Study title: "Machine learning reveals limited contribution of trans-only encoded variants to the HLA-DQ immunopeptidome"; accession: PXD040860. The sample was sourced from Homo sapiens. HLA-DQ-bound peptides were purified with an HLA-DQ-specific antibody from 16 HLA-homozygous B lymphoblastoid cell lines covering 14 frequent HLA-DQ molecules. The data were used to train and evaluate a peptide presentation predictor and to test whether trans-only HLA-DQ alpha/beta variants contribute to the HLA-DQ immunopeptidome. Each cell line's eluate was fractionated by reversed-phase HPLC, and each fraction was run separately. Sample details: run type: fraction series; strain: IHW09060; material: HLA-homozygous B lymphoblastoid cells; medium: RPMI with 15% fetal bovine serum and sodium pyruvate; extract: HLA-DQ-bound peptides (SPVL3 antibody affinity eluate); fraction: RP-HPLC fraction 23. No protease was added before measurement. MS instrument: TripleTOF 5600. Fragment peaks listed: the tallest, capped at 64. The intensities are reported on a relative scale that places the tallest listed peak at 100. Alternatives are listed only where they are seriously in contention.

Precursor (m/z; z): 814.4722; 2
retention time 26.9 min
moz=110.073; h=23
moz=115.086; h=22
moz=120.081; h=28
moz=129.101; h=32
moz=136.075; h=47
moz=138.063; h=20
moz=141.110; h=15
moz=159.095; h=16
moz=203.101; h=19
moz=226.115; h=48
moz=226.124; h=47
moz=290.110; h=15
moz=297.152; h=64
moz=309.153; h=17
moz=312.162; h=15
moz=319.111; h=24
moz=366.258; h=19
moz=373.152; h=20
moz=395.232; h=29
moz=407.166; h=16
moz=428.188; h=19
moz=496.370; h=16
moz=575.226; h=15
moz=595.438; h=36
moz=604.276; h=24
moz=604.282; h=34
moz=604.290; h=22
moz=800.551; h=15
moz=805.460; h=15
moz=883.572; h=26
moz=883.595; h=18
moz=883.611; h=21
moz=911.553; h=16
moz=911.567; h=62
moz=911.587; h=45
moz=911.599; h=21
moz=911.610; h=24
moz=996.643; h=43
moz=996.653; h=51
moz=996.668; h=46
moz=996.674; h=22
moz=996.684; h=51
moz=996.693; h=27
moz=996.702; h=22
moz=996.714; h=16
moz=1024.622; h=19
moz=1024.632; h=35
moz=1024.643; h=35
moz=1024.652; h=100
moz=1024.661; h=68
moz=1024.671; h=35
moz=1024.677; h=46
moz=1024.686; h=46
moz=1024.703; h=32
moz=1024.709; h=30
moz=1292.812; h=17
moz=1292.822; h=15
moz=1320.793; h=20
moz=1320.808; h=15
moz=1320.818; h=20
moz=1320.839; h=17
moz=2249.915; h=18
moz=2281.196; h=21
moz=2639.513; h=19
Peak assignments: 604.276 = y6, 496.370 = b4, 595.438 = b5 +V, 911.567 = b8 +TSQ, 1024.652 = b9 +L, 1320.793 = b12 +PQA, 366.258 = b3-NH3, 883.572 = a8, 996.653 = a9, 1292.812 = a12, 805.460 = precursor-H2O++
Rank 1: IRLLVTSQLPQAMGT
Probability correct: 0.90
Calculated monoisotopic mass: 1626.9127 Da | Error: +10.5 ppm | Matched intensity: 21% | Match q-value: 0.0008 | From protein: Transmembrane protein 268 (TMEM268, Q5VZI3) | Protein's organism: Homo sapiens